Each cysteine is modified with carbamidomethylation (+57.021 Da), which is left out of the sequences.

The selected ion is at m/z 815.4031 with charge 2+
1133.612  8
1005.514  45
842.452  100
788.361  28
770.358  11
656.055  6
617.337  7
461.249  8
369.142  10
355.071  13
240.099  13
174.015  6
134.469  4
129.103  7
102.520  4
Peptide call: [Gln->pyro-Glu]-QQEQKYPQGVASQR
P(correct): 99%
Modified residues: cyclisation to pyroglutamate on the N-terminus
Error: +0.6 ppm
Share of listed intensity explained: 86%
Measured neutral mass: 1628.792 Da
Order not fixed by the main ion series: Q1-Q2, P7-Q8, G9-V10, A11-R14
Ions assigned: [(240.099, "b2"), (369.142, "b3"), (461.249, "y4"), (617.337, "y6"), (770.358, "b6-H2O"), (788.361, "b6"), (842.452, "y8"), (1005.514, "y9"), (1133.612, "y10")]

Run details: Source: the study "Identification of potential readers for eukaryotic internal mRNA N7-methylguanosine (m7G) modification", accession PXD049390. The biological source of the sample is Homo sapiens. Recorded for this sample: strain: HepG2; material: cell lysate; extract: biotinylated RNA probe streptavidin pull-down; fraction: gel band 04. Enzyme used for proteolysis: trypsin. Instrument = Orbitrap Fusion Lumos.